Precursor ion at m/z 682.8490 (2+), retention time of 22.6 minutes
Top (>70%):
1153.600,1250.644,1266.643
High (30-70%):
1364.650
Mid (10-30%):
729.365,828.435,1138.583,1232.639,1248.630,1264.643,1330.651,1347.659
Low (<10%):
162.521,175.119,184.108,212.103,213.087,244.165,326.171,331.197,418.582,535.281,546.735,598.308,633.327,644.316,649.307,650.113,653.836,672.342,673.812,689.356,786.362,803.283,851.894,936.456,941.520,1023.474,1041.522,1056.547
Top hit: NPPDIVGHSSSVR
Certainty: secure, 99%
Molecular formula: C57H93N19O20; Matched intensity: 46%; Bonds covered: 9 of 12; Order not fixed by the main ion series: S9-V12
Ion assignments: {"y_1+": 175.119, "a_2+": 184.108, "b_2+": 212.103, "internal PD": 213.087, "internal PDI": 326.171, "y_5+": 535.281, "y_6+": 672.342, "y_7+": 729.365, "y_8+": 828.435, "y_9+": 941.520, "y_10+": 1056.547, "y_11+": 1153.600, "y_12-H2O+": 1232.639, "y_12+": 1250.644}

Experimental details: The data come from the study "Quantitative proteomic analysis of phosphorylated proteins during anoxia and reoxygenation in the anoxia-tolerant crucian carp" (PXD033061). Source organism: Carassius carassius. Sample details: material: brain; extract: phosphopeptides (TiO2 enrichment). Proteolysis: trypsin. Spectra were acquired on Q Exactive.